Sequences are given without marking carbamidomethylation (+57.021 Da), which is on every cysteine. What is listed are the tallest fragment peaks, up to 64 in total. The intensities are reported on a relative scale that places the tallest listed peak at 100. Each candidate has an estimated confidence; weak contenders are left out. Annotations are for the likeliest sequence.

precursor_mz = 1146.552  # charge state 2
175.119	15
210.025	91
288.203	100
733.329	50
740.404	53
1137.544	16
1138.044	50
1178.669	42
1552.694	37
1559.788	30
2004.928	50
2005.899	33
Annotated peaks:
175.119 y1 +R
288.203 y2 +L
740.404 y6
1559.788 y13
733.329 b6
1552.694 b13
2004.928 b17
1137.544 precursor-H2O^2
1138.044 precursor-NH3^2
Best hit: FREANDQAIQTYDSLHDLR
Estimated confidence: 60%
Other candidates: anything else, 40%
Neutral mass: 2291.089 Da

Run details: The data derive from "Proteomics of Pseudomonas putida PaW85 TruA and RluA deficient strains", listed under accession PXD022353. Derived from Pseudomonas putida KT2440. Cleavage enzyme: trypsin. Run on LTQ Orbitrap XL.